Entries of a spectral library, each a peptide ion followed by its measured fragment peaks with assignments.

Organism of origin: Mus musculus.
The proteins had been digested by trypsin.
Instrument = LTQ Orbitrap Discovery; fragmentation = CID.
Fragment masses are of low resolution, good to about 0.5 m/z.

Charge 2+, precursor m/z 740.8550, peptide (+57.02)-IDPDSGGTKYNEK
```text
258.19   1
286.06   5 = b2
492.36   10 = y9++
498.17   1 = b4
549.85   1
553.29   2 = y4
580.60   1
589.48   12 = y11-H2O++
598.26   100 = y11++
598.91   24
604.14   2
626.57   4
647.75   1
655.68   6 = y12++
681.31   2
709.56   1
782.18   1
839.29   2
862.91   1
896.46   3 = y8
920.62   1
983.39   9 = y9
984.38   3 = y9 M+1
1049.38   3
1067.39   2
1098.50   1
1177.42   3
1178.44   3
1194.40   2
1195.41   32 = y11
1196.54   11 = y11 M+1
1205.47   3 = b11
1310.63   1
1334.48   2 = b12
```
Estimated confidence: 0.85

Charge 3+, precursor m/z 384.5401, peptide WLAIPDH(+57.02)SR
```text
120.25   11
123.28   5
132.24   7
133.18   7
143.16   14
146.90   10
166.94   6
170.05   20
175.19   15 = y1
177.00   14
190.08   15
195.05   6
202.01   7
202.86   5
208.44   6
213.12   18
221.31   5
222.06   5
224.37   10
228.60   7 = y3++
229.38   6
231.07   9
239.04   6
245.33   7
248.15   14
250.14   7
253.24   12
254.85   14
261.77   9
262.40   7
266.98   7
270.66   23
272.17   22 = a2
284.00   8
284.88   19
296.91   5
300.05   19 = b2
301.20   27
306.04   42
317.90   5
320.46   14
323.39   10
334.86   43 = y5++
339.36   6
344.43   13
348.65   100 = b6++
354.17   15
391.43   74 = y6++
426.54   85 = y7++
427.35   11
428.37   8
432.75   16
437.14   51
447.47   7
450.57   6
456.25   18 = y3
472.64   47
479.27   37
483.15   42 = y8++
483.88   8
492.33   10
517.68   22
668.17   27 = y5
691.76   10
```
Estimated confidence: 0.90